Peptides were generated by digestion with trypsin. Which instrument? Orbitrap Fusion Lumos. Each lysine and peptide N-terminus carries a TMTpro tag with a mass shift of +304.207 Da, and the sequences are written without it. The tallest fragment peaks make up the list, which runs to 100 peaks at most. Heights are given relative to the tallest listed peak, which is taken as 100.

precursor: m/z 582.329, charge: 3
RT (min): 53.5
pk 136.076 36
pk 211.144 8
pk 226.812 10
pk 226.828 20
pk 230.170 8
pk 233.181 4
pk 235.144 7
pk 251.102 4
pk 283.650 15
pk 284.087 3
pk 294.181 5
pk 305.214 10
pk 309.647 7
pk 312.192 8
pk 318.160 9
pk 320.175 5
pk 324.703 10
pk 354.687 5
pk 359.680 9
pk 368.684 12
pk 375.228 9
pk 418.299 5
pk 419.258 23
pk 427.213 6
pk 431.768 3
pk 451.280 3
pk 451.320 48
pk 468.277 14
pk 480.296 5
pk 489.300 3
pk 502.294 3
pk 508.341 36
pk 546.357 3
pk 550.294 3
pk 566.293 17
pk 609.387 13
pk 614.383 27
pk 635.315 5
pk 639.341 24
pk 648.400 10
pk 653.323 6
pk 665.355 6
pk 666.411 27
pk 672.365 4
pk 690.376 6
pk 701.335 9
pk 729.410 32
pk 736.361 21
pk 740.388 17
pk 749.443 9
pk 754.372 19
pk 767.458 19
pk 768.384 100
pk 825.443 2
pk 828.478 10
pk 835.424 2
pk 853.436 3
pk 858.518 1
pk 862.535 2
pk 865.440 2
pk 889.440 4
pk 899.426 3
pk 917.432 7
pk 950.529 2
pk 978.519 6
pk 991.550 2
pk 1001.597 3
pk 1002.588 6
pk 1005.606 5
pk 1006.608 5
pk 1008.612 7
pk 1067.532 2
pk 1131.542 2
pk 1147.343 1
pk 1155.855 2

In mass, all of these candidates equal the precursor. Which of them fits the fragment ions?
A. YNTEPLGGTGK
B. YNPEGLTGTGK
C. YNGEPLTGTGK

(C)
Ion types: b and y; matched: 5 for A, 8 for B and 11 for C.

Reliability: near certain
Assigned peaks: 136.076 (imm(Y)), 211.144 (int. PL), 294.181 (int. PLT-H2O), 305.214 (tag ion), 312.192 (int. PLT), 324.703 (y4-H2O(2+)), 375.228 (y5-H2O(2+)), 431.768 (y6-H2O(2+)), 451.320 (y1), 468.277 (b1), 480.296 (y7-H2O(2+)), 489.300 (y7(2+)), 508.341 (y2), 609.387 (y3), 639.341 (b3), 648.400 (y4-H2O), 666.411 (y4), 740.388 (a4), 749.443 (y5-H2O), 767.458 (y5), 768.384 (b4), 862.535 (y6-H2O), 865.440 (b5), 950.529 (a6), 978.519 (b6)
Probably co-isolated: NM[+15.9949]STYVDYK, 3+, precursor 582.31. Ions: 566.293 (b2), 614.383 (y2), 653.323 (b3), 729.410 (y3), 754.372 (b4), 828.478 (y4), 917.432 (b5)